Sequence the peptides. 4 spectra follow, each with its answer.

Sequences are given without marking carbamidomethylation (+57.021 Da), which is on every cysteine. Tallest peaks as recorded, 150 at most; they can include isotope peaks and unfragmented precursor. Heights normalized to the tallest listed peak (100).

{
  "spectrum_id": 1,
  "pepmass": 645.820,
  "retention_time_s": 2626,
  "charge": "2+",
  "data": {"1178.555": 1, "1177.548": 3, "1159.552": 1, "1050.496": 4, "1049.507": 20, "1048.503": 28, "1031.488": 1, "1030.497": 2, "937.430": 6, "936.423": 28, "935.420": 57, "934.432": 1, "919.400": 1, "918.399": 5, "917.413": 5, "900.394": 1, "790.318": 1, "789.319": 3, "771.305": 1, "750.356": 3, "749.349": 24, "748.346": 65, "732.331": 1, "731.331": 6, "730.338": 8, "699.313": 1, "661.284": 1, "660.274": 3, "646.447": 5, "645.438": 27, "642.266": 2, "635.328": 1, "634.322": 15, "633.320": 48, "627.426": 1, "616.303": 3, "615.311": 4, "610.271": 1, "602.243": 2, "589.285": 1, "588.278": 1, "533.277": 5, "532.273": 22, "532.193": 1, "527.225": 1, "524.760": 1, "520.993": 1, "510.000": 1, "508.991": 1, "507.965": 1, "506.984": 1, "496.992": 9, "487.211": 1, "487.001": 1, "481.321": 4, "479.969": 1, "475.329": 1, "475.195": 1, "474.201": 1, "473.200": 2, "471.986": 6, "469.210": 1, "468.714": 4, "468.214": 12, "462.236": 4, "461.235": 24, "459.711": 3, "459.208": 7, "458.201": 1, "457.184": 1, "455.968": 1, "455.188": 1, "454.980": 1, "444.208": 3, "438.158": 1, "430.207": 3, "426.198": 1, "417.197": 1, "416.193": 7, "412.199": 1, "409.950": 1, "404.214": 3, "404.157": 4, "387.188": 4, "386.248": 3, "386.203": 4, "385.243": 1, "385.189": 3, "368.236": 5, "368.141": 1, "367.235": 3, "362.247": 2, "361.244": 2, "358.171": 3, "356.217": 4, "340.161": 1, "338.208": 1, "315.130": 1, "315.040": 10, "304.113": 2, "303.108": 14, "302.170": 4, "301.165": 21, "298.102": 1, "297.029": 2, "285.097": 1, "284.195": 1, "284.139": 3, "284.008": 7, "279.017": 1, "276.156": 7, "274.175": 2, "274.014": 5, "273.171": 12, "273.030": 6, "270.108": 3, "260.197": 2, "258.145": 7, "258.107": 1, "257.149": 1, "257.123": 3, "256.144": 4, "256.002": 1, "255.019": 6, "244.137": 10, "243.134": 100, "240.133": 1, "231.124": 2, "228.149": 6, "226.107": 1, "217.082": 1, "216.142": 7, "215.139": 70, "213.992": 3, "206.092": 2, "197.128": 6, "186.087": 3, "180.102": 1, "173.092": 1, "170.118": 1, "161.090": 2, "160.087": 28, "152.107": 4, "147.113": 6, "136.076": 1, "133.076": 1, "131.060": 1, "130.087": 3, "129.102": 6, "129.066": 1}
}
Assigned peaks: 147.113 = y1 +K, 276.156 = y2 +E, 404.214 = y3 +Q, 461.235 = y4 +G, 532.273 = y5 +A, 633.320 = y6 +T, 748.346 = y7 +D, 934.432 = y8 +W, 243.134 = b2 +LE, 356.217 = b3 +I, 129.102 = y1-H2O, 130.087 = y1-NH3, 258.145 = y2-H2O, 386.203 = y3-H2O, 387.188 = y3-NH3, 444.208 = y4-NH3, 615.311 = y6-H2O, 730.338 = y7-H2O, 459.208 = y8-NH3^2+, 338.208 = b3-H2O, 215.139 = a2, 129.066 = int(AG), 173.092 = int(TA), 186.087 = int(GQ), 217.082 = int(DT), 257.123 = int(AGQ), 258.107 = int(QE), 315.130 = int(GQE), 358.171 = int(TAGQ), 474.201 = int(WDTA), 216.142 = a2 isotope, 244.137 = b2 isotope, 459.711 = y8-NH3^2+ isotope, 462.236 = y4 isotope, 533.277 = y5 isotope, 634.322 = y6 isotope, 635.328 = y6 2nd isotope, 749.349 = y7 isotope, 750.356 = y7 2nd isotope
Call: LEIWDTAGQEK with an M+1 precursor (confidence 90%)
PTMs: none; Theoretical neutral mass: 1288.6299 Da; From protein: Ras-related protein Rab-17 (RAB17, Q9H0T7); Residues whose order the peaks leave open: L1-E2

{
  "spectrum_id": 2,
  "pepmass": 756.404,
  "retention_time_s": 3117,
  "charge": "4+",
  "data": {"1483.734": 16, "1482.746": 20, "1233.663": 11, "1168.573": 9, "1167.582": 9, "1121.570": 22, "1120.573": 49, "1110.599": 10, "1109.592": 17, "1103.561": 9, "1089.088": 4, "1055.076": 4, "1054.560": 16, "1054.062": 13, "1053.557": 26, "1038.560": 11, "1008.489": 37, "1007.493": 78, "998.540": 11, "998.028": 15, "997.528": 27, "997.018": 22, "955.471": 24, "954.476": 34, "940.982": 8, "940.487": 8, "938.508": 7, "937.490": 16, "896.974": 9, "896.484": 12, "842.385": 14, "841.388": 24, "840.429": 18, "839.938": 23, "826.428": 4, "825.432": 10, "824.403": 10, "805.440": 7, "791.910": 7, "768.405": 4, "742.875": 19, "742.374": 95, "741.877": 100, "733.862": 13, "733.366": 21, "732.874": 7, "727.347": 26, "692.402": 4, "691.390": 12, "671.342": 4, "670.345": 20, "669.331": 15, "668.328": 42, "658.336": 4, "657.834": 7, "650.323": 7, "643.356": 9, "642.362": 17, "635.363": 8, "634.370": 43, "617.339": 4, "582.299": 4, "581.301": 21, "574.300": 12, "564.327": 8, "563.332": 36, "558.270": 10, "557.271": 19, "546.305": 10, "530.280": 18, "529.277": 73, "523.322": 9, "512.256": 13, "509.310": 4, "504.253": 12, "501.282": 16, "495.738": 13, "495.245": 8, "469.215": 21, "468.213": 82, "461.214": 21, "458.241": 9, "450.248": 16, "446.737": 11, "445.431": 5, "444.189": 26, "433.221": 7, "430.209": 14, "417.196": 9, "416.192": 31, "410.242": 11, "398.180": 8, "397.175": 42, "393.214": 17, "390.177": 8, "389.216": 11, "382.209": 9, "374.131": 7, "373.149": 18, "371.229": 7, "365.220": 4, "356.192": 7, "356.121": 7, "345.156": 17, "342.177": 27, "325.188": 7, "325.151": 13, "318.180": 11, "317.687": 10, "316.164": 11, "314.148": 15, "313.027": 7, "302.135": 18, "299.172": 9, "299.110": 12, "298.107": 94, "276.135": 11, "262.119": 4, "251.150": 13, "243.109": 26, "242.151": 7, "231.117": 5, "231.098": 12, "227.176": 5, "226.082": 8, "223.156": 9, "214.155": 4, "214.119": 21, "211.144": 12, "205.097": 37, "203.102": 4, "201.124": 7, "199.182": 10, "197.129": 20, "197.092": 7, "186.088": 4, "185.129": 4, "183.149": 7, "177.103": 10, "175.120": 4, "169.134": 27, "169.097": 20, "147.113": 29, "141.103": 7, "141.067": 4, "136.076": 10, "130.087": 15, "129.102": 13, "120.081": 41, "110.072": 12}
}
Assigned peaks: 147.113 = y1 +K, 318.180 = y3 +GN, 389.216 = y4 +A, 727.347 = y8, 841.388 = y9 +N, 954.476 = y10 +I, 1053.557 = y11 +V, 1167.582 = y12 +N, 657.834 = y13^2+ +F, 1482.746 = y15 +PA, 741.877 = y15^2+, 839.938 = y17^2+ +PV, 896.484 = y18^2+ +L, 251.150 = b2 +HI, 129.102 = y1-H2O, 130.087 = y1-NH3, 732.874 = y15-H2O^2+, 733.366 = y15-NH3^2+, 223.156 = a2, 242.151 = int(LAG), 243.109 = int(AGN), 316.164 = int(PAF), 342.177 = int(INGG), 356.192 = int(LAGN), 365.220 = int(PVPA), 430.209 = int(PAFN), 529.277 = int(PAFNV), 642.362 = int(PAFNVI), 110.072 = immonium H, 120.081 = immonium F, 530.280 = int(PAFNV) isotope, 658.336 = y13^2+ isotope, 733.862 = y15-NH3^2+ isotope, 742.374 = y15^2+ isotope, 742.875 = y15^2+ 2nd isotope, 842.385 = y9 isotope, 955.471 = y10 isotope, 1054.560 = y11 isotope
Call: HIADLAGNPDLILPVPAFNVINGGSHAGNK with an M+1 precursor (confidence 90%)
PTMs: none; Theoretical neutral mass: 3020.5832 Da; From protein: Beta-enolase (ENO3, P13929); Residues whose order the peaks leave open: H1-I2, A3-I12, P14-V15, P16-A17, G23-H26, G28-N29

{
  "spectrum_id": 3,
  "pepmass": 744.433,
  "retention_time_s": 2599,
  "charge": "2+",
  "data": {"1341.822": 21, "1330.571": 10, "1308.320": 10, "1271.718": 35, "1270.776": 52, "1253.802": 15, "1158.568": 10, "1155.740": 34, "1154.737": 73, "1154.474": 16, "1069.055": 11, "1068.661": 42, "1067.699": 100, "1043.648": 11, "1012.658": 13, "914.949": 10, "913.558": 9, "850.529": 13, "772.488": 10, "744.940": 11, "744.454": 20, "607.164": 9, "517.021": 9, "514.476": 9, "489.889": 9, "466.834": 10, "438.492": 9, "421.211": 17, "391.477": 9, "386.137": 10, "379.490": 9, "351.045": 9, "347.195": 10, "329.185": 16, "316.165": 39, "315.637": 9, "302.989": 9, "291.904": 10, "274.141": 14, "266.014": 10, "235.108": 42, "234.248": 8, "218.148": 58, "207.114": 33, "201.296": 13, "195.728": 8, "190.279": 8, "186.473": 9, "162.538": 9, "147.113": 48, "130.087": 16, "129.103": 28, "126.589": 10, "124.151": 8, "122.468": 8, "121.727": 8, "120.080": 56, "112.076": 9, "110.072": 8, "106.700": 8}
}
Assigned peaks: 147.113 = y1 +K, 218.148 = y2 +A, 347.195 = y3 +E, 235.108 = b2 +FS, 421.211 = b4 +VS, 129.103 = y1-H2O, 130.087 = y1-NH3, 329.185 = y3-H2O, 316.165 = b3-H2O, 207.114 = a2, 274.141 = int(SVS), 120.080 = immonium F
Call: FSVSPVVRVAVEAK (confidence 90%)
PTMs: none; Theoretical neutral mass: 1486.8508 Da; From protein: Elongation factor 2 (EEF2, P13639); Residues whose order the peaks leave open: F1-S2, V3-S4, P5-V11

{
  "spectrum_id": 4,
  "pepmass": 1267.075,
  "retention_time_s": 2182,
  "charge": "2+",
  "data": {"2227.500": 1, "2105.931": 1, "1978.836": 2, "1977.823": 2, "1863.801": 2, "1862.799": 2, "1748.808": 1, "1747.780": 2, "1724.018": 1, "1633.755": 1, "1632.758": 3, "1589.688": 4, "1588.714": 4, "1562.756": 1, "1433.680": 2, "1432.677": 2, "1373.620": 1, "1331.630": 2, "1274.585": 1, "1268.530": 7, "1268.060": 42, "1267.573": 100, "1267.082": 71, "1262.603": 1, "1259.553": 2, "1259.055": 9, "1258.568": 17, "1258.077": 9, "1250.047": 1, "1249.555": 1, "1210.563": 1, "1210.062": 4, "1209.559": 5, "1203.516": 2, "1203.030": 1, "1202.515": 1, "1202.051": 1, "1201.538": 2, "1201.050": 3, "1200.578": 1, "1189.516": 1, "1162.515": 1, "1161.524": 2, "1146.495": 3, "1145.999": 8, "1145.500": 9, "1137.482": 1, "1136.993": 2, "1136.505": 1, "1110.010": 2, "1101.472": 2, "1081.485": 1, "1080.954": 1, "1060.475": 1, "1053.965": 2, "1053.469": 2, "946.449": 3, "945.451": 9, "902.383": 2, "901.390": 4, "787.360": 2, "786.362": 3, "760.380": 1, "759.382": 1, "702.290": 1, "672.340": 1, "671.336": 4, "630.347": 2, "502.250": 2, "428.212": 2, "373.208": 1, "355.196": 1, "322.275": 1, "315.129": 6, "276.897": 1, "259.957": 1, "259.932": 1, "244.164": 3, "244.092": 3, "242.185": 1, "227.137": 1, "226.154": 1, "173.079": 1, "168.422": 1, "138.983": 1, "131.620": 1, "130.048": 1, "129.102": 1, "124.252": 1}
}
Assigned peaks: 244.164 = y2 +PK, 373.208 = y3 +E, 502.250 = y4 +E, 630.347 = y5 +K, 759.382 = y6 +E, 945.451 = y8 +GE, 1060.475 = y9 +D, 1161.524 = y10 +T, 1331.630 = y12 +GL, 1432.677 = y13 +T, 1632.758 = y15 +AE, 1747.780 = y16 +D, 1862.799 = y17 +D, 1977.823 = y18 +D, 2105.931 = y19 +K, 1053.469 = y19^2+, 1110.010 = y20^2+ +L, 1209.559 = y22^2+ +QA, 244.092 = b2 +DQ, 315.129 = b3 +A, 428.212 = b4 +L, 671.336 = b6 +KD, 786.362 = b7 +D, 901.390 = b8 +D, 1101.472 = b10 +AE, 1202.515 = b11 +T, 1145.500 = b21^2+, 129.102 = y1-H2O, 226.154 = y2-H2O, 227.137 = y2-NH3, 355.196 = y3-H2O, 1201.050 = y22-NH3^2+, 1258.077 = prec-H2O^2+, 1258.568 = prec-NH3^2+, 242.185 = int(LK), 672.340 = b6 isotope, 760.380 = y6 isotope, 787.360 = b7 isotope, 946.449 = y8 isotope, 1053.965 = y19^2+ isotope, 1145.999 = b21^2+ isotope, 1146.495 = b21^2+ 2nd isotope, 1210.062 = y22^2+ isotope, 1210.563 = y22^2+ 2nd isotope, 1433.680 = y13 isotope, 1633.755 = y15 isotope, 1863.801 = y17 isotope, 1978.836 = y18 isotope
Call: DQALKDDDAETGLTDGEEKEEPK (confidence 99%)
PTMs: none; Theoretical neutral mass: 2532.1351 Da; From protein: Synaptotagmin-1 (SYT1, P21579); Residues whose order the peaks leave open: A9-E10, G12-L13, G16-E17, P22-K23

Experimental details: The sample originates from Homo sapiens. Peptides were generated by digestion with trypsin. Frag. method: HCD.